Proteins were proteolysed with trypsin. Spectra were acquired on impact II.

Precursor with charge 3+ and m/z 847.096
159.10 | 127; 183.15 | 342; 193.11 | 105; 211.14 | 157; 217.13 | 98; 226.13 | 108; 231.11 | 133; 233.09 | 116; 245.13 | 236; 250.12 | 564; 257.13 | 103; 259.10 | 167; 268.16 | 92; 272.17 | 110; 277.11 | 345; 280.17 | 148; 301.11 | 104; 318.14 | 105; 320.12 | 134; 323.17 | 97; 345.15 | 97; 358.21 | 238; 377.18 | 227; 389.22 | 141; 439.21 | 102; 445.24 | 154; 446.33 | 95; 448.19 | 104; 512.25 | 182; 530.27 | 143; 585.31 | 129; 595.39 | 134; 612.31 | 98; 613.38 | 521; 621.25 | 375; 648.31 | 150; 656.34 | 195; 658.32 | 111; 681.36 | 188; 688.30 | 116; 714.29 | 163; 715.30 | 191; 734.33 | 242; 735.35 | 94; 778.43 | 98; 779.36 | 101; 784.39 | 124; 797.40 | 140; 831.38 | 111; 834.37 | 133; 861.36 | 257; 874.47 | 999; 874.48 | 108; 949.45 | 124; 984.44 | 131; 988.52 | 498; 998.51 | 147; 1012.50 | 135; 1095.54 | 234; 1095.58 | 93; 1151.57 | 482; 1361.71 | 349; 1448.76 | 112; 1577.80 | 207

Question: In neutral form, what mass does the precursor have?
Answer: Take the m/z, subtract 1.00728, multiply what remains by 3, and you get 2538.266 Da.

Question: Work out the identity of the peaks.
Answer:
mz,ion
250.12,a2
377.18,b3
389.22,y6(2+)
445.24,internal PFLS
621.25,b5
681.36,y11(2+)
734.33,b6
831.38,b7
874.48,y7
988.52,y8
1151.57,y9
1361.71,y11
1448.76,y12

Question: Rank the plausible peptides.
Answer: NYVEDIPFLSPIYNPQEVFVR [high, 99%]